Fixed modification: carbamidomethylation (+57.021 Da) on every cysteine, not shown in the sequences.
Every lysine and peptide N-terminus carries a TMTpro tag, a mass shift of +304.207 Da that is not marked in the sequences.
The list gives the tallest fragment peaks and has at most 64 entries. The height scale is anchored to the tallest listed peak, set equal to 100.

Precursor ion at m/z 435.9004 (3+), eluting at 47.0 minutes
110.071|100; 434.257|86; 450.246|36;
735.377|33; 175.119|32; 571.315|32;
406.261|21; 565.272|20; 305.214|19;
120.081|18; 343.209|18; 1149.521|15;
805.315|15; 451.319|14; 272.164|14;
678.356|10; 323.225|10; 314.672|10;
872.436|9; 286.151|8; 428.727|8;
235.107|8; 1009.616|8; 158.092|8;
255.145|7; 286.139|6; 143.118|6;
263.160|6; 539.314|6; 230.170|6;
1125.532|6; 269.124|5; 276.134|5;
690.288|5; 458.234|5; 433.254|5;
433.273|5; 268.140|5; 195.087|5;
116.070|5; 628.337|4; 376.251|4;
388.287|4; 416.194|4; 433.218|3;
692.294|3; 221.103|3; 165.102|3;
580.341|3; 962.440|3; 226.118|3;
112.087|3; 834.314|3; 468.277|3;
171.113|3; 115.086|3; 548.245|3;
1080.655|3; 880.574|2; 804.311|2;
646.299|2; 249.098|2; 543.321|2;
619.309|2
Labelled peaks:
110.071 imm H
112.087 imm R-NH3
120.081 imm F
143.118 internal-GL-CO
158.092 y1-NH3
171.113 internal-GL
175.119 y1
195.087 internal-HG
276.134 internal-FQ
286.139 internal-GLD
286.151 y2-NH3
305.214 cleaved tag
314.672 b3^2
406.261 a1
428.727 b5^2
433.218 y3-NH3
434.257 b1
450.246 y3
543.321 a2
548.245 y4-NH3
565.272 y4
571.315 b2
628.337 b3
678.356 y5
735.377 y6
872.436 y7
Match: EHGLDFQR
Confidence: firm, 99%
Molecular formula: C51[13C]7H89N15[15N]2O17 | Precursor mass error: -0.3 ppm | Share of listed intensity explained: 69% | Cleavages seen: 6 of 7 | Protein: Phosphomevalonate kinase (Pmvk, Q9D1G2) | Protein's organism: Mus musculus | Observed mass: 1304.679 Da | Stretches of unproven order: F6-Q7

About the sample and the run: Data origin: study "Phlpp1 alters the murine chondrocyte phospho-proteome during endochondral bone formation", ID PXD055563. The biological material was derived from Mus musculus. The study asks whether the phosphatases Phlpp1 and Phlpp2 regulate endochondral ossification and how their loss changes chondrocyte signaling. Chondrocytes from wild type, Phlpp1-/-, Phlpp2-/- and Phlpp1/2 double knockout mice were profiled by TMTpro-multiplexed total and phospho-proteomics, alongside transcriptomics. Recorded for this sample: material: chondrocytes; extract: total protein (unenriched); fraction: 06. Proteins were proteolysed with trypsin. Run on Orbitrap Fusion Lumos.